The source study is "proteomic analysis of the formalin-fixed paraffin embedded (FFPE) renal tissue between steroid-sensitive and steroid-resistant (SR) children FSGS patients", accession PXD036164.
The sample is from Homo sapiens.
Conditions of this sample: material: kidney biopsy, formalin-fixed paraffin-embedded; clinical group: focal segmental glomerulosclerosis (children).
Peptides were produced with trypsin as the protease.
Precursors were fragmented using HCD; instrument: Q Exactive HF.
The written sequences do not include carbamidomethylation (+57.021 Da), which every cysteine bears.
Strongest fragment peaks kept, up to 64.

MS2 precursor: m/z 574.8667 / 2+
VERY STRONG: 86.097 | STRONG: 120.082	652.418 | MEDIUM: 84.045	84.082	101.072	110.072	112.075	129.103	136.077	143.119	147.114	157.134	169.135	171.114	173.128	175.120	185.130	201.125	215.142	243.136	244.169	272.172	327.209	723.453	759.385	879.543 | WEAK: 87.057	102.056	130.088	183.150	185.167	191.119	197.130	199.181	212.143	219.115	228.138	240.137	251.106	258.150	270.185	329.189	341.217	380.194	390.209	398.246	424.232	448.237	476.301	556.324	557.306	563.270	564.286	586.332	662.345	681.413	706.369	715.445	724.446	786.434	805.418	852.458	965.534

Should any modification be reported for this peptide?
Reportable modification: yes; formylation on K4.

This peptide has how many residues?
Peptide length = 11 residues.

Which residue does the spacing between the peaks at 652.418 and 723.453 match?
Gap of 71.035 observed, consistent with residue mass 71.037 for alanine (A).

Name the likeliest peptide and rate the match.
VGLK(fo)APGIIPR
Confidence in the match: 90%

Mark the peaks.
175.120 -> y1 +R | 272.172 -> y2 +P | 652.418 -> y6 | 723.453 -> y7 +A | 879.543 -> y8 +K(fo) | 270.185 -> b3 +VGL | 129.103 -> a2 | 341.217 -> int LK(fo)A | 86.097 -> imm(L/I)